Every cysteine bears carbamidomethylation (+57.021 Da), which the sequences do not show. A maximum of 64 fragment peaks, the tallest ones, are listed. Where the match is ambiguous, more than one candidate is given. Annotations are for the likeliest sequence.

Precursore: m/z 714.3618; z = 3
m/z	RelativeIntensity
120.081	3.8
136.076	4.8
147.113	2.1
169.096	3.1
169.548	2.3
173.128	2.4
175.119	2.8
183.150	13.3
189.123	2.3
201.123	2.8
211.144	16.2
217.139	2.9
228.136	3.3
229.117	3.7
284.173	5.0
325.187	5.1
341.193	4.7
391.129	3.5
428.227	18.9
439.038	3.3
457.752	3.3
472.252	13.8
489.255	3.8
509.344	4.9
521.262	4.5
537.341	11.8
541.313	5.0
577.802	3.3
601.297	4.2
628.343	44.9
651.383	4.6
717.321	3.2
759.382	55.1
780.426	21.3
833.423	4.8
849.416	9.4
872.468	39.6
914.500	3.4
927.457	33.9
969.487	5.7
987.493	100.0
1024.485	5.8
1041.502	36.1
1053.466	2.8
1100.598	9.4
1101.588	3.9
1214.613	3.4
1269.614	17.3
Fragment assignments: [(147.113, "y1"), (284.173, "y2"), (341.193, "y3"), (428.227, "y4"), (541.313, "y5"), (628.343, "y6"), (759.382, "y7"), (872.468, "y8"), (987.493, "y9"), (1214.613, "y11"), (211.144, "b2"), (537.341, "b5"), (651.383, "b6"), (780.426, "b7"), (927.457, "b8"), (1041.502, "b9"), (1269.614, "b11"), (969.487, "y9-H2O"), (1024.485, "b9-NH3"), (183.150, "a2"), (509.344, "a5"), (173.128, "internal SI-CO"), (201.123, "internal SI"), (228.136, "internal IN"), (229.117, "internal ID"), (325.187, "internal PIN"), (391.129, "internal NEM[Oxidation]")]
Assignment: IPINVNEM[Oxidation]NIDLMSISGHK, very strong
PTMs: oxidation on M8
Molecular formula: C91H153N25O30S2
Theoretical neutral mass: 2140.0657 Da
Intensity explained: 83%
Bond coverage: 15 of 18
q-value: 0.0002
From protein: cysteine desulfurase (LOC113493504, A0A7E5VG99)
Species: Trichoplusia ni

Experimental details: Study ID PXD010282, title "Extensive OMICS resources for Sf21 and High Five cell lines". Species in the dataset: Spodoptera frugiperda and Trichoplusia ni. Sample conditions: strain: High Five; material: cells; extract: tryptic peptides, high pH reversed-phase prefractionated; method: MaxQuant Andromeda peak list, HCD FTMS. Digested with trypsin. Multiply charged fragments may be listed at their singly charged m/z, since the data were charge-deconvoluted.